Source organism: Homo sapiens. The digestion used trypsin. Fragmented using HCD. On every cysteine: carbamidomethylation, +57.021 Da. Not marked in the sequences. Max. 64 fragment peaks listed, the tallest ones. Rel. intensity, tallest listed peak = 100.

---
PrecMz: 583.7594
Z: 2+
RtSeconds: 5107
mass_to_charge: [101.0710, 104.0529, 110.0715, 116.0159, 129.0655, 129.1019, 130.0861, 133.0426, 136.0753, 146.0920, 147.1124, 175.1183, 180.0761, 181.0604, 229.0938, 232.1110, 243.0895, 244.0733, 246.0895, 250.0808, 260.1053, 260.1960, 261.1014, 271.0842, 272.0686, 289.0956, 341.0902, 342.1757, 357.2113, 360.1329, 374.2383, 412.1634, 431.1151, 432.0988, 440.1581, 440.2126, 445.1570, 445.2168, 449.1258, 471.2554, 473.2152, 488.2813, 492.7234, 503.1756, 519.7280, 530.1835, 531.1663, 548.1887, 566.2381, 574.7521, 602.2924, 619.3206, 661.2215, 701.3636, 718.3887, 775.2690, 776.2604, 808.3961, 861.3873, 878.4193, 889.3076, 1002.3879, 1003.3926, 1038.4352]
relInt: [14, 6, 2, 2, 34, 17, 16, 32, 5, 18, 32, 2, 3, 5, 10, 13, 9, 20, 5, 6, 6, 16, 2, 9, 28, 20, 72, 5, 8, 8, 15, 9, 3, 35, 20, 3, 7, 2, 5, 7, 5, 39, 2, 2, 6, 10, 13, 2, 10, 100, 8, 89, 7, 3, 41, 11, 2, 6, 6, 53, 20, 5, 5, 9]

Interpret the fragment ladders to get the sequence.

The precursor is at m/z 583.7594, its charge is 2+, and its neutral mass is 1165.504 Da.

The y ions, taken from the C-terminus, build up from water plus a proton (19.018):
y1 147.1124: +128.0946 = K
y2 260.1960: +113.0836 = L/I
y3 374.2383: +114.0423 = N
y4 488.2813: +114.0430 = N
y5 619.3206: +131.0393 = M
y6 718.3887: +99.0681 = V
y7 878.4193: +160.0306 = C(+57.02)
Last y ion to MH+: 288.09 = a gap that may be C(+57.02) + Q (this step gives no order)

Reading from the N-terminal end, the b series starts at a proton (1.007):
b2 289.0956: +288.0883 = a gap that may be C(+57.02) + Q (this step gives no order)
b3 449.1258: +160.0302 = C(+57.02)
b4 548.1887: +99.0629 = V

From these steps alone: [gap 288.0883]CVMNNLK. Leu and Ile weigh the same, so both are written L.

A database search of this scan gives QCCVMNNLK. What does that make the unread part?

288.0883 = QC[+57.0215] (calculated 288.089)
The peptide's calculated mass is 1165.504 Da.

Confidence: 0.99
Explained peaks: a1 = 101.0710, Imm-M = 104.0529, y1-H2O = 129.1019, y1-NH3 = 130.0861, Imm-C(cam) = 133.0426, y1 = 147.1124, int. NN = 229.0938, int. CV-CO = 232.1110, int. MN = 246.0895, int. CV = 260.1053, y2 = 260.1960, a2 = 261.1014, b2-H2O = 271.0842, b2-NH3 = 272.0686, b2 = 289.0956, int. NNL = 342.1757, y3-NH3 = 357.2113, int. MNN = 360.1329, y3 = 374.2383, b3-H2O = 431.1151, b3-NH3 = 432.0988, b3 = 449.1258, y4-NH3 = 471.2554, int. MNNL = 473.2152, y4 = 488.2813, y8++ = 519.7280, b4-H2O = 530.1835, b4-NH3 = 531.1663, b4 = 548.1887, prec-H2O++ = 574.7521, y5-NH3 = 602.2924, y5 = 619.3206, b5-H2O = 661.2215, y6-NH3 = 701.3636, y6 = 718.3887, b6-H2O = 775.2690, y7-NH3 = 861.3873, y7 = 878.4193, b7-H2O = 889.3076, b8-H2O = 1002.3879, b8-H2O isotope = 1003.3926